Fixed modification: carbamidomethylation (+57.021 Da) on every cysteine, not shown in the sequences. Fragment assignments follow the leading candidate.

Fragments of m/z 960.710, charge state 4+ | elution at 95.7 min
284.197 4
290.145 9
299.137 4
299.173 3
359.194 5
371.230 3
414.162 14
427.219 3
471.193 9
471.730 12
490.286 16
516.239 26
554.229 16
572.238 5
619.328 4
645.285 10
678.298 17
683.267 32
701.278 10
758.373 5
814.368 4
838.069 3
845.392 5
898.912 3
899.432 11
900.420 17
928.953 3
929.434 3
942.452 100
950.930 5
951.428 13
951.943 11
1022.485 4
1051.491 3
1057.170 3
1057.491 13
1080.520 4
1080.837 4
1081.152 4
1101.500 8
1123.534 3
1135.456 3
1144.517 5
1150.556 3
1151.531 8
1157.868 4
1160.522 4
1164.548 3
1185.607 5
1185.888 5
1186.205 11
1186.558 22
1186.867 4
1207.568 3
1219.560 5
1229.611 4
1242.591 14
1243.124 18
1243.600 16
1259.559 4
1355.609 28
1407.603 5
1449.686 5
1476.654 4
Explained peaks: 284.197 [b3+] | 290.145 [y2+] | 299.137 [internal PNS] | 359.194 [internal AVST] | 371.230 [b4+] | 414.162 [internal PNSD] | 427.219 [internal PSLE] | 471.730 [y8++] | 516.239 [y4+] | 645.285 [y5+] | 678.298 [y12++] | 758.373 [y6+] | 845.392 [y7+] | 899.432 [b26+++] | 942.452 [y8+] | 1057.170 [y29+++] | 1057.491 [y9+] | 1080.837 [y30+++] | 1123.534 [y31+++] | 1144.517 [y10+] | 1186.205 [y33+++] | 1207.568 [b23++] | 1243.124 [b24++] | 1355.609 [y12+] | 1449.686 [b28++]
Leading candidate: IAVSTQAWN(deam)QHSGVVRPDGHSQGAPNSDPSLEPEDR - 20%; or IAVSTQ(deam)AWNQHSGVVRPDGHSQGAPNSDPSLEPEDR - 20%; or IAVSTQAWNQHSGVVRPDGHSQGAPNSDPSLEPEDR with an M+1 precursor - 20%; or IAVSTQAWNQ(deam)HSGVVRPDGHSQGAPNSDPSLEPEDR - 15%

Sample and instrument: Sample origin: Homo sapiens. Experimental condition: strain: OVISE; material: cultured cells; genotype: ARID1A mutant with tet-inducible wild-type ARID1A; treatment: doxycycline (ARID1A induction); dose: 1 µg/ml; time: 96 h; medium: RPMI 1640 with 10% fetal calf serum. Digestion: trypsin. Precursors were fragmented using HCD.